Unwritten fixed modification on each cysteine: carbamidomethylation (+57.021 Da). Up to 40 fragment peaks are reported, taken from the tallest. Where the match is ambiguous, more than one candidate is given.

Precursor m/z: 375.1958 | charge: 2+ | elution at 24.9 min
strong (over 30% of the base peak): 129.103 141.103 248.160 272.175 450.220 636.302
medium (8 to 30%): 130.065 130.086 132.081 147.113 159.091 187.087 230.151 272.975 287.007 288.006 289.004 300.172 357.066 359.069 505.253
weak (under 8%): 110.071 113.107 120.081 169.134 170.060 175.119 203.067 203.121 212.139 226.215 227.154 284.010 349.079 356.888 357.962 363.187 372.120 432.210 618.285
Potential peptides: {"LWSDTK": "99%"}
Modified residues: none | Molecular formula: C34H52N8O11 | Theoretical neutral mass: 748.3756 Da | Bonds covered: 5 of 5 | Protein: Protein phosphatase Slingshot homolog 1 (SSH1, Q8WYL5) | Residues: 145-150 | Protein's organism: Homo sapiens | Neutral mass: 748.377 Da | Order taken from the database: none
Fragment ions: 248.160 y2, 450.220 y4, 636.302 y5, 129.103 y1-H2O, 272.175 a2, 147.113 y1, 159.091 immonium W, 130.086 y1-NH3, 230.151 y2-H2O, 300.172 b2, 432.210 y4-H2O, 363.187 y3, 618.285 y5-H2O, 203.067 internal-SD

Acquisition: Taxonomy: Homo sapiens. Protein digestion was performed with trypsin. Fragmentation method: HCD.